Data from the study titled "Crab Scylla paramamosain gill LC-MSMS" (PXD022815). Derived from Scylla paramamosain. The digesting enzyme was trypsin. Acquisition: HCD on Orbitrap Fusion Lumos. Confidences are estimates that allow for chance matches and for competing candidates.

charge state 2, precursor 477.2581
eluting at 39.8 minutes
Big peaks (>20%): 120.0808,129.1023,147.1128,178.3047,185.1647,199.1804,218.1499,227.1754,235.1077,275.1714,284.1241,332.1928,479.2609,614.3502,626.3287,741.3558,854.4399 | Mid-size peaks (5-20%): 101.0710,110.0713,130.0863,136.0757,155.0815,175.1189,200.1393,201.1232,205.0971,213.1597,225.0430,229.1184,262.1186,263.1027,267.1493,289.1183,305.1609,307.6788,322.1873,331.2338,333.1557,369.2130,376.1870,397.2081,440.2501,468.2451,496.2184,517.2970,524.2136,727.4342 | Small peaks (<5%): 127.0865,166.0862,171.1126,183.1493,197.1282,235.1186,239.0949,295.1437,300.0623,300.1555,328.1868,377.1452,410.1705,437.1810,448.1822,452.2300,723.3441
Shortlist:
1. VLDFFGGAK (prob. 99%)
Modifications: none
Formula: C46H68N10O12
Error: -0.2 ppm
Share of listed intensity explained: 65%
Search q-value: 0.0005
Identified fragments: 120.0808 -> imm F, 129.1023 -> y1-H2O+, 130.0863 -> y1-NH3+, 147.1128 -> y1+, 185.1647 -> a2+, 200.1393 -> y2-H2O+, 201.1232 -> y2-NH3+, 205.0971 -> int. FG, 213.1597 -> b2+, 218.1499 -> y2+, 229.1184 -> int. LD, 235.1077 -> int. DF-CO, 262.1186 -> int. FGG, 263.1027 -> int. DF, 267.1493 -> int. FF-CO, 275.1714 -> y3+, 295.1437 -> int. FF, 328.1868 -> b3+, 332.1928 -> y4+, 333.1557 -> int. FGGA, 376.1870 -> int. LDF, 410.1705 -> int. DFF, 479.2609 -> y5+, 626.3287 -> y6+, 723.3441 -> y7-H2O+, 741.3558 -> y7+, 854.4399 -> y8+